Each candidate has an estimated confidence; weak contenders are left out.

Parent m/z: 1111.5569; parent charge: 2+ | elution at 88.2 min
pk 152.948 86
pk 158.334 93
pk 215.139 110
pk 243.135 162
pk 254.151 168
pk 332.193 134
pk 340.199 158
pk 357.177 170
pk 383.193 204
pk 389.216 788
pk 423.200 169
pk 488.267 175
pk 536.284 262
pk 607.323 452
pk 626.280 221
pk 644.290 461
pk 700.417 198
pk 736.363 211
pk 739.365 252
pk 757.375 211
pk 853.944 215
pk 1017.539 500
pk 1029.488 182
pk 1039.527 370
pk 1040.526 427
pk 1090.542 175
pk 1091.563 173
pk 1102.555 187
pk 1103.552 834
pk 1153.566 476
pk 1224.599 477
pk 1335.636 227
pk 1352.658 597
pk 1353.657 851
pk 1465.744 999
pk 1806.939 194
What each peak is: 332.193 = y3, 389.216 = y4, 536.284 = y5, 607.323 = y6, 1039.527 = y10, 1153.566 = y11, 1224.599 = y12, 1352.658 = y13, 1465.744 = y14, 853.944 = y16^2, 644.290 = b6, 757.375 = b7, 1335.636 = y13-17, 254.151 = b3-18, 383.193 = b4-18, 626.280 = b6-18, 739.365 = b7-18, 1102.555 = precursor-18^2, 215.139 = int TL, 243.135 = int LE, 357.177 = int DQI, 1040.526 = y10 iso1, 1353.657 = y13 iso1
Sequence: GTLEDQIIQANPALEAFGNAK with a sodium ion in place of a proton (+21.982 Da); the site is not settled (probable, 90%)
Neutral mass: 2221.099 Da

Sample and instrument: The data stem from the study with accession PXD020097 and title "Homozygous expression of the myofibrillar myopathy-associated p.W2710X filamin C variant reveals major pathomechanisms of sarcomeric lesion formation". Material from Mus musculus was analysed. Experimental condition: material: soleus muscle fiber sarcoplasm, laser-microdissected; extract: tryptic digest. The peptides result from digestion with trypsin. Tandem mass spectra were obtained on Q Exactive.